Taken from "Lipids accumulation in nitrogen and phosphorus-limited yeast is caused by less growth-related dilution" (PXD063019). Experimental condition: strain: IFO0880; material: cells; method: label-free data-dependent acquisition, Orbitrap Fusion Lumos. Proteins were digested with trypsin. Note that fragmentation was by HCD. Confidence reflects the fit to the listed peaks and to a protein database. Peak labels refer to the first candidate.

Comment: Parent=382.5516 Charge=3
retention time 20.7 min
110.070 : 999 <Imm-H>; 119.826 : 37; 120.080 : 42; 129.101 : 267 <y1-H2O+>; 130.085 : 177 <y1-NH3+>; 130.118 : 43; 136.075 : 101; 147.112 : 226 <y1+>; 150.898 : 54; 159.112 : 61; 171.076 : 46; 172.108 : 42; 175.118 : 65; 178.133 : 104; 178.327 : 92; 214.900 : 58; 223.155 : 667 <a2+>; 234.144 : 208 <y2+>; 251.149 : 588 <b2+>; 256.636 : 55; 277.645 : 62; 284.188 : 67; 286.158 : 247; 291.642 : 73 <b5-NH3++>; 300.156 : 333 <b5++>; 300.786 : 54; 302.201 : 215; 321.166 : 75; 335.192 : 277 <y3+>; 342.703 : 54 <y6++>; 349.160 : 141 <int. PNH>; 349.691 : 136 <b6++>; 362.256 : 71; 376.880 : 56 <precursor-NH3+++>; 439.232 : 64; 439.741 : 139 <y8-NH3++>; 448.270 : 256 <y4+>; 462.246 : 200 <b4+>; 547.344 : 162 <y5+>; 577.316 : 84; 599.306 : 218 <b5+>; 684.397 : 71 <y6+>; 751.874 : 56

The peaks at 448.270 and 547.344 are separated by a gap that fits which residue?
The gap amounts to 99.074; the matching residue is valine (V) at residue mass 99.068.

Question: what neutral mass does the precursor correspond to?
Neutral mass: 1144.633 Da; formula: (m/z − 1.00728) × 3.

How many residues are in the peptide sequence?
10 residues.

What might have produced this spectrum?
HIPNHVITSK
How sure: high, 99%
Next best: none in contention